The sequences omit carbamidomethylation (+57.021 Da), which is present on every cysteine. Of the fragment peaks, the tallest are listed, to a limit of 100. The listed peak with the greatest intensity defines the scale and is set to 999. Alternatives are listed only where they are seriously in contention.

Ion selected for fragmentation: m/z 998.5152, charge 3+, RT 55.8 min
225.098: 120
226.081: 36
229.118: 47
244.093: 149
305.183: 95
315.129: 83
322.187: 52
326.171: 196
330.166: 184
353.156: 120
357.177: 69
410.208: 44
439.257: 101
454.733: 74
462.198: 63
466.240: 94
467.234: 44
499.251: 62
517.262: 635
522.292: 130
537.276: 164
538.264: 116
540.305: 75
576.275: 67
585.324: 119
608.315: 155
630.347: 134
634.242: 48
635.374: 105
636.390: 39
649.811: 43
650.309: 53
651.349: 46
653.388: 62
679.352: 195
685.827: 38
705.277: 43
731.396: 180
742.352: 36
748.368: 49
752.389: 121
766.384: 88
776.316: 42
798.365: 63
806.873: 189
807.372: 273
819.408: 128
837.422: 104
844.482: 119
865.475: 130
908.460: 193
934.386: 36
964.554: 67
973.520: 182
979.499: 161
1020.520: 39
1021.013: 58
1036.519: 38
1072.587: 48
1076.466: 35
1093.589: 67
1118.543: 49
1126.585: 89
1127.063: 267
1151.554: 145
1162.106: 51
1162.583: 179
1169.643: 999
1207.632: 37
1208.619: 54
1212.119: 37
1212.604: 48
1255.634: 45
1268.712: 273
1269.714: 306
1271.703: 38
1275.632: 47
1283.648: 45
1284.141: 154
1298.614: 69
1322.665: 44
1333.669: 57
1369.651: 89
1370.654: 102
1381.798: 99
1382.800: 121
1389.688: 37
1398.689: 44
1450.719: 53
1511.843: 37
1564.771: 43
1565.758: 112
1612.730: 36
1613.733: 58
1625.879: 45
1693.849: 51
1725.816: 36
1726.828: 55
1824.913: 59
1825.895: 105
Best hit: SHQLAAASAAAGDFANEIVPVEITLPDGTK, confident, 99%
Molecular formula: C131H209N35O45
Intensity explained: 69%
Backbone bonds with an ion: 25 of 29
Protein: 3-ketoacyl-CoA thiolase (Thiolase I, acetyl-CoA transferase) (fadA, Q0RG14)
Protein's organism: Frankia alni
Assigned peaks:
  1169.64 y11
  517.26 y5
  1269.71 y12 M+1
  807.37 b17++ M+1
  1268.71 y12
  326.17 internal-PVE
  679.35 b7
  908.46 b10
  806.87 b17++
  973.52 y9
  731.40 y7
  537.28 b5
  979.50 b11
  608.32 b6
  244.09 internal-NE
  1151.55 b13
  630.35 y6
  819.41 b9-H2O
  1382.80 y13 M+1
  225.10 b2
  353.16 b3
  844.48 y8
  585.32 y11++
  837.42 b9
  1370.65 b15 M+1
  439.26 internal-EIVP
  1381.80 y13
  305.18 y3
  466.24 b4
  1369.65 b15
  766.38 b8
  315.13 internal-ANE
  540.31 internal-PVEIT
  454.73 b10++
  357.18 internal-NEI
  1298.61 b14
  576.28 b13++
  798.37 b17-NH3++
  462.20 internal-FANE
  653.39 internal-PVEITL
  499.25 y5-H2O
  1613.73 b17 M+1
  1726.83 b18 M+1
  650.31 b14++ M+1
  748.37 b8-H2O
  1072.59 y10
  229.12 internal-VE
  1255.63 y26-H2O++
  410.21 b9-H2O++
  649.81 b14++
  1036.52 b12
  742.35 b16++
  226.08 internal-NE-H2O
  1725.82 b18
  1612.73 b17
Probably co-isolated: TVEVGSVAPDFSLKDQNNEVITLSEFR, charge 3, m/z 998.84; its peaks: y2 322.19, b3 330.17, y4 538.26, y5 651.35, y6 752.39, y7 865.48, y8 964.55, y9 1093.59, y10 1207.63, y13 1564.77

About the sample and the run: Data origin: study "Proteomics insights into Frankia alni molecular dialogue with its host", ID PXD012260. This sample is of Frankia alni ACN14a origin. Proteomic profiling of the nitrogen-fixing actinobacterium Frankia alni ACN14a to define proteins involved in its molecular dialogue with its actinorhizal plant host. Recorded for this sample: strain: ACN14a. Peptides were generated by digestion with trypsin. Acquisition was done on Q Exactive.